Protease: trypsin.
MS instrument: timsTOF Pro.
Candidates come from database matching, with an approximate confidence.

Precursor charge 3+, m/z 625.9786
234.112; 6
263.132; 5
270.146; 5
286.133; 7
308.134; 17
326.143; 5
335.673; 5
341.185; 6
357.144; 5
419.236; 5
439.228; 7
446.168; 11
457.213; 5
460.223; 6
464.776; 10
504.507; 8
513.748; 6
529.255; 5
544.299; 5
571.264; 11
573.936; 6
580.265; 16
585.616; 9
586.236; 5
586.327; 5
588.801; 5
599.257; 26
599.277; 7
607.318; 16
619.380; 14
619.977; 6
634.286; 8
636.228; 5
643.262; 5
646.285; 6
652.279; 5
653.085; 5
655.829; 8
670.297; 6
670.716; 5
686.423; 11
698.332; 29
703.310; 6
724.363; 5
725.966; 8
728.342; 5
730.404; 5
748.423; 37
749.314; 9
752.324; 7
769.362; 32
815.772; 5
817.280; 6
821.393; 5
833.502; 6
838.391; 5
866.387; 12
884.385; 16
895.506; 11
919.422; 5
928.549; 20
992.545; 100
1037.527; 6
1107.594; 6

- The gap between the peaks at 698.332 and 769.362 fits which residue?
  Here the gap is 71.030, a match for alanine (A) with its residue mass of 71.037.

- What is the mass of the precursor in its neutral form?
  In daltons, 1874.914, from (m/z − 1.00728) × 3.

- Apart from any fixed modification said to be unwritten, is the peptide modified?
  Yes. The peptide carries the following: carbamidomethylation on C5 and oxidation on M12.

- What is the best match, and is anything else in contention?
  THSIC[+57.0215]VADPFEM[+15.9949]IVLK
Est. probability: 99%

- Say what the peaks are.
  619.380 [y5]; 748.423 [y6]; 895.506 [y7]; 992.545 [y8]; 326.143 [b3]; 439.228 [b4]; 599.257 [b5]; 698.332 [b6]; 769.362 [b7]; 884.385 [b8]; 730.404 [y6-H2O]; 928.549 [y8-CH4SO]; 308.134 [b3-H2O]; 866.387 [b8-H2O]; 571.264 [a5]; 619.977 [p-H2O(3+)]; 446.168 [internal C[+57.0215]VAD]; 460.223 [internal SIC[+57.0215]V]; 634.286 [internal PFEM[+15.9949]I]

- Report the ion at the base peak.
  Identity of m/z 992.545: y8 - the last 8 residues (PFEMIVLK), charge 1+.

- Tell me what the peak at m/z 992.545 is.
  m/z: 992.545 | Ion: y8 | Description: the last 8 residues (PFEMIVLK), charge 1+

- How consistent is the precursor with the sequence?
  The calculated value is m/z 625.9830, and the resulting error is -7.0 ppm.